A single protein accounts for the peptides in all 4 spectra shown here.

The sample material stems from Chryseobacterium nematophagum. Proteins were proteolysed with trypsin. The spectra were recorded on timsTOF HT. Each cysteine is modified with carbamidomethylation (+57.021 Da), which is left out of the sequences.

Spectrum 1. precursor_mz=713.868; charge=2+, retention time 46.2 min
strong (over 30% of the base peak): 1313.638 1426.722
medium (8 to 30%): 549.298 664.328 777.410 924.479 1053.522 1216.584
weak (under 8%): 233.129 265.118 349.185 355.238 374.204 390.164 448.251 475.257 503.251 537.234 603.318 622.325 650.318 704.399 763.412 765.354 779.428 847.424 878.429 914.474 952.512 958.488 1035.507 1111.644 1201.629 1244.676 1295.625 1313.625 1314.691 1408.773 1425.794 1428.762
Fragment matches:
  349.185 y(3) +SSR
  448.251 y(4) +V
  549.298 y(5) +T
  664.328 y(6) +D
  777.410 y(7) +L
  924.479 y(8) +F
  1053.522 y(9) +E
  1216.584 y(10) +Y
  1313.638 y(11) +P
  374.204 b(3) +LPY
  503.251 b(4) +E
  650.318 b(5) +F
  878.429 b(7) +LD
  1035.507 y(9)-H2O
  1295.625 y(11)-H2O
  475.257 a(4)
  622.325 a(5)
  1426.722 precursor
  390.164 int PYE
  537.234 int PYEF
Leading candidate: LPYEFLDTVSSR - 99%

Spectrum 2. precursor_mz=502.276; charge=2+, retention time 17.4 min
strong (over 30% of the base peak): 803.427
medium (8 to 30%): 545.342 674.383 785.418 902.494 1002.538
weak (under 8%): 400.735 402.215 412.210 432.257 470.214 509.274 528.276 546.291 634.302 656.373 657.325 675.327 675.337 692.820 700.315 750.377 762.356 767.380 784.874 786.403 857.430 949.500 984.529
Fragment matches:
  432.257 y(3) +REK
  545.342 y(4) +I
  674.383 y(5) +E
  803.427 y(6) +E
  402.215 y(6)^2
  902.494 y(7) +V
  857.430 b(7)
  656.373 y(5)-H2O
  785.418 y(6)-H2O
  786.403 y(6)-NH3
  528.276 int EEIR
Leading candidate: TVEEIREK - 99%

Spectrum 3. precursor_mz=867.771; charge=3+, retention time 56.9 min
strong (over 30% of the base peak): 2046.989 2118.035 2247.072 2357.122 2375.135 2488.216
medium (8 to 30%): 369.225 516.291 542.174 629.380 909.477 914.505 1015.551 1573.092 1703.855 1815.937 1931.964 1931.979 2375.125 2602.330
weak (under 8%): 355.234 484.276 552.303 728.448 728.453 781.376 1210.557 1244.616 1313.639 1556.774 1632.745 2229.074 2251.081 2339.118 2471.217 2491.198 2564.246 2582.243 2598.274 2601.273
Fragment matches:
  552.303 y(4)
  781.376 y(6) +ND
  909.477 y(7) +K
  1556.774 y(12)
  1703.855 y(13) +F
  1931.964 y(15) +DI
  2046.989 y(16) +D
  2118.035 y(17) +A
  2247.072 y(18) +E
  2375.125 y(19) +Q
  2488.216 y(20) +L
  1244.616 y(20)^2
  355.234 b(3) +ILQ
  484.276 b(4) +E
  2229.074 y(18)-H2O
  2357.122 y(19)-H2O
Leading candidate: ILQEADDIFIEELYKNDLYEK - 99%

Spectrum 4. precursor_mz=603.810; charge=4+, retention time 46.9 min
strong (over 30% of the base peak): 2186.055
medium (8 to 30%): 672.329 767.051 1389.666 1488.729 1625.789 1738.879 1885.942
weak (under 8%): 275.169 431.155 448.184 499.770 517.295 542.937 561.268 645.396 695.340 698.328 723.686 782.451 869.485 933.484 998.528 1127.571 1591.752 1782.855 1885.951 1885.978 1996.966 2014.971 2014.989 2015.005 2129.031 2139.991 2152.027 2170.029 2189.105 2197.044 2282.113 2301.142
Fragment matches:
  275.169 y(3) +GAK
  517.295 y(5) +IE
  645.396 y(6) +K
  782.451 y(7) +H
  869.485 y(8) +S
  998.528 y(9) +E
  499.770 y(9)^2
  1127.571 y(10) +E
  1389.666 y(12) +FD
  695.340 y(12)^2
  1488.729 y(13) +V
  1625.789 y(14) +H
  1738.879 y(15) +I
  1885.942 y(16) +F
  2014.989 y(17) +E
  672.329 y(17)^3
  2129.031 y(18) +N
  2186.055 y(19) +G
  767.051 y(20)^3 +I
  1996.966 y(17)-H2O
  2282.113 y(20)-NH3
  448.184 int GNEF
Leading candidate: IIGNEFIHVFDEESHKIEGAK - 99%

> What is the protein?
GMP synthase [glutamine-hydrolyzing] (guaA, A0A3M7LCH9).

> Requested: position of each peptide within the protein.
TVEEIREK (202-209), IIGNEFIHVFDEESHKIEGAK (295-315), ILQEADDIFIEELYKNDLYEK (407-427), LPYEFLDTVSSR (472-483).

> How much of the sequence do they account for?
Coverage = 62/509 residues = 12%.